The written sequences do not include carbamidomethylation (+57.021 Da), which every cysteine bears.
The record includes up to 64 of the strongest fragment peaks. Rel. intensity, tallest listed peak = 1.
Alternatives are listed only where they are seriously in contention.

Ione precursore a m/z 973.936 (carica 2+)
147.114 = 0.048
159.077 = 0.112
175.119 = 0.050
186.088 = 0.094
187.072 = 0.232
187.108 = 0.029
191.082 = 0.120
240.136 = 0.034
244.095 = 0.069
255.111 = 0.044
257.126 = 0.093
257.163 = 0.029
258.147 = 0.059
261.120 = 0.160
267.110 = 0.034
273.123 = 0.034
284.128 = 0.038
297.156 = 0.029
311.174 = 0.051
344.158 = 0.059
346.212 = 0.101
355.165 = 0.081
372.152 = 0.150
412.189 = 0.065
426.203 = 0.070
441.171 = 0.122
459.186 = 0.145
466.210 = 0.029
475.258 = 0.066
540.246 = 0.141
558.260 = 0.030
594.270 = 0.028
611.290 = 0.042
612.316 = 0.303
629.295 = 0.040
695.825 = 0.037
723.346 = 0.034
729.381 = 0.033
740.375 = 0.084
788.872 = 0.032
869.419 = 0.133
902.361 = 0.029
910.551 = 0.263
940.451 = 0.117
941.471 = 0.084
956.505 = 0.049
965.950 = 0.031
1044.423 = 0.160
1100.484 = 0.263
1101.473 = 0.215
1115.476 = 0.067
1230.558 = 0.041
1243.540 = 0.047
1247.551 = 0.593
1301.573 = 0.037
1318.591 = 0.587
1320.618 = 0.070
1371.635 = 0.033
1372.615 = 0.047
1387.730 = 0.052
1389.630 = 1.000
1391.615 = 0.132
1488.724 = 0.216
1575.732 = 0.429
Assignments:
* 147.114 = y1
* 346.212 = y3
* 475.258 = y4
* 612.316 = y5
* 740.375 = y6
* 869.419 = y7
* 940.451 = y8
* 1100.484 = y9
* 1247.551 = y10
* 1318.591 = y11
* 1389.630 = y12
* 1575.732 = y14
* 187.072 = b2
* 244.095 = b3
* 372.152 = b4
* 459.186 = b5
* 558.260 = b6
* 629.295 = b7
* 257.163 = y2-H2O
* 258.147 = y2-NH3
* 723.346 = y6-NH3
* 1301.573 = y11-NH3
* 1371.635 = y12-H2O
* 1372.615 = y12-NH3
* 441.171 = b5-H2O
* 540.246 = b6-H2O
* 611.290 = b7-H2O
* 159.077 = a2
* 344.158 = a4
* 186.088 = int(GQ)
* 187.108 = int(SV)
* 255.111 = int(GQS-H2O)
* 257.126 = int(AGQ)
* 267.110 = int(HE)
* 273.123 = int(GQS)
* 466.210 = int(AEQH)
Hits:
1) DAGQSVAAFCAEQHEAQK (0.99)
PTMs: only the fixed ones | Calculated monoisotopic mass: 1945.8588 Da | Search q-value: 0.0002 | Protein match: Methionine--tRNA ligase (metG, A0ABY3Z3T8) | Protein positions: 62-79 | Measured neutral mass: 1945.857 Da | Stretches of unproven order: D1-A2, A16-Q17

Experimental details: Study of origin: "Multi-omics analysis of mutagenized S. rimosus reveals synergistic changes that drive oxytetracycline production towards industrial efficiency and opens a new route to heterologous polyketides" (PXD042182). The sample derives from Streptomyces rimosus subsp. rimosus. Conditions of this sample: material: cells. Proteins were subjected to digestion with trypsin. Acquired on Q Exactive HF. Fragments with a clear isotope pattern were recalculated as singly charged ions.